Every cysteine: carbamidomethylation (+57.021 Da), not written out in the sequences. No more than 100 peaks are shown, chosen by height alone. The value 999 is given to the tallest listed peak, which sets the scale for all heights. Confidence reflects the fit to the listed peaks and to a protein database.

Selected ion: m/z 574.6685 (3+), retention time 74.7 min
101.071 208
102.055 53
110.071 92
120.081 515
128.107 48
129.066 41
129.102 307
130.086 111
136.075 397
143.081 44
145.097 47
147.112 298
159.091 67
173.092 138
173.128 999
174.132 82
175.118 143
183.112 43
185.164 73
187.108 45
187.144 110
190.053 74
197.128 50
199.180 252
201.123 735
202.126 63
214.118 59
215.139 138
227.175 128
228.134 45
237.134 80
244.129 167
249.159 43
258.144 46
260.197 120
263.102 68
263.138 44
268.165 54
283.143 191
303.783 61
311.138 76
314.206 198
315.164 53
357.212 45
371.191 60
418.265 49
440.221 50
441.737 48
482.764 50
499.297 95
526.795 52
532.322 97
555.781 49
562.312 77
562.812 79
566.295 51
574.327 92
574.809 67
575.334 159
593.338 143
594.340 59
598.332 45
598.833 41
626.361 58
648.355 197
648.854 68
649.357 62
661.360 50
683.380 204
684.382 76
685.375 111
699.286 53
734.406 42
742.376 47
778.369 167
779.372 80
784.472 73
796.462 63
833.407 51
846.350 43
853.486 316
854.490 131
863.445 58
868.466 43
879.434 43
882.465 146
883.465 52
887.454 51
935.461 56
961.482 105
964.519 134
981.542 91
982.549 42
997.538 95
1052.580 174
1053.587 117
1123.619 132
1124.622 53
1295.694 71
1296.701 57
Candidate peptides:
1. TVLITAAAQGIGHASAIK (confidence 0.99)
Molecular formula: C76H132N22O23; Monoisotopic mass: 1720.9836 Da; Precursor error: +0.1 ppm; Explained intensity: 52%; Cleavages seen: 13 of 17; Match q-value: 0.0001; Protein match: Dehydrogenase/reductase SDR family member 6 (LOC116290964, A0A6P8HG57); Protein positions: 14-31; Precursor neutral mass: 1720.984 Da
Peak annotations: 101.071 -> immonium Q, 110.071 -> immonium H, 129.102 -> y_1-H2O, 130.086 -> y_1-NH3, 147.112 -> y_1, 173.128 -> a_2, 174.132 -> a_2 isotope, 183.112 -> b_2-H2O, 201.123 -> b_2, 202.126 -> b_2 isotope, 214.118 -> int AAA, 228.134 -> int GIG, 244.129 -> int TAA, 260.197 -> y_2, 314.206 -> b_3, 315.164 -> int TAAA, 357.212 -> int ITAA, 418.265 -> y_4, 482.764 -> y_10-NH3++, 526.795 -> y_11++, 562.312 -> y_12++, 562.812 -> y_12++ isotope, 626.361 -> y_6, 648.355 -> y_14++, 648.854 -> y_14++ isotope, 649.357 -> y_14++ 2nd isotope, 683.380 -> y_7, 684.382 -> y_7 isotope, 796.462 -> y_8, 853.486 -> y_9, 854.490 -> y_9 isotope, 964.519 -> y_10-NH3, 981.542 -> y_10, 982.549 -> y_10 isotope, 1052.580 -> y_11, 1053.587 -> y_11 isotope, 1123.619 -> y_12, 1124.622 -> y_12 isotope, 1295.694 -> y_14, 1296.701 -> y_14 isotope

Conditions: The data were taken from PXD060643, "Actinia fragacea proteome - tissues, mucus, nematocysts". Species of origin: Actinia fragacea. Conditions of this sample: material: nematocysts; extract: SDT buffer protein extract, trypsin digest. Protease for the digest: trypsin. Which instrument? Q Exactive HF.